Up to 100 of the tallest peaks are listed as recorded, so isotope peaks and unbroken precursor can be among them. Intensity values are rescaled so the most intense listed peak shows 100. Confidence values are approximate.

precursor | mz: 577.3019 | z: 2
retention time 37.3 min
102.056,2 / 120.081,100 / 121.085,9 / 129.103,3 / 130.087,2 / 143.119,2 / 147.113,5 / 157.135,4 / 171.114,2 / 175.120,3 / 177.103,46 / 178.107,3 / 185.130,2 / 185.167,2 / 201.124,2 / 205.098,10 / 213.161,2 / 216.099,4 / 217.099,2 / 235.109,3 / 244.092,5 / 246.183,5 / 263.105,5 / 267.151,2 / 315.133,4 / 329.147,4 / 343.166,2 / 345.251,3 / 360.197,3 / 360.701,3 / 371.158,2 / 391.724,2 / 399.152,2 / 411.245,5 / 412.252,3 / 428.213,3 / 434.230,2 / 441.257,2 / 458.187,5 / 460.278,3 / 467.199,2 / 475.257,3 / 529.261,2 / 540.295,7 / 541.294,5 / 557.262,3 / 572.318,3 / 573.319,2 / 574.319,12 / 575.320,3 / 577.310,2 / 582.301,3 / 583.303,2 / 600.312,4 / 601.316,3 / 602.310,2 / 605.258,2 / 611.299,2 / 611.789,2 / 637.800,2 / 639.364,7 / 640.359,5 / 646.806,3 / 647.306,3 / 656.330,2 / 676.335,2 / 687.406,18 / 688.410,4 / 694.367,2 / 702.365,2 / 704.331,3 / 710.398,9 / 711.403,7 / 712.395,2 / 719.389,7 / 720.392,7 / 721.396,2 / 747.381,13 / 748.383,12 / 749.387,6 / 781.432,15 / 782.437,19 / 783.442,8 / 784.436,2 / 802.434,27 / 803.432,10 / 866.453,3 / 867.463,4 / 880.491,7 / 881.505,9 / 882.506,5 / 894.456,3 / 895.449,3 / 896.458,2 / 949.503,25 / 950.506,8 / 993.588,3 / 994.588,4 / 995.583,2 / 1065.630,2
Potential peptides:
1) GFFDINDVVK (confidence 0.99)
Modified residues: none | Molecular formula: C54H80N12O16 | Error: +6.7 ppm | Intensity explained: 52% | Bonds covered: 8 of 9 | Protein: Tetrapyrrole methylase family protein / MazG family protein (SAMN02745219_01012, A0A1M6DV47) | Position in protein: 307-316 | Order not fixed by the main ion series: G1-F2
Peaks accounted for:
147.113 → y1+
246.183 → y2+
345.251 → y3+
460.278 → y4+
574.319 → y5+
687.406 → y6+
802.434 → y7+
949.503 → y8+
475.257 → y8++
205.098 → b2+
467.199 → b4+
129.103 → y1-H2O+
130.087 → y1-NH3+
177.103 → a2+
235.109 → FD-CO internal
263.105 → FD internal
329.147 → NDV internal
428.213 → NDVV internal
458.187 → DIND internal
120.081 → imm. F
121.085 → imm. F M+1
178.107 → a2+ M+1
575.320 → y5+ M+1
688.410 → y6+ M+1
803.432 → y7+ M+1
950.506 → y8+ M+1
Probably co-isolated: AIRDGSFFTNEALVAAVEHVR [z=4] - y1+ 175.120, b2+ 185.130, y3+ 411.245, b6+ 600.312, y5+ 639.364, y6+ 710.398, b7+ 747.381, y7+ 781.432, b8+ 894.456, y9+ 993.588

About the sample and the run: The sample analysed here came from Desulfofundulus sp. TPOSR. Experimental condition: strain: TPOSR (DSM 110707); genome: GCF_011393055.1; material: cells; treatment: lactate (20 mM) as electron donor; time: mid-exponential phase. Protease used: trypsin. Instrument used: Orbitrap Exploris 480. Fragmentation used: HCD.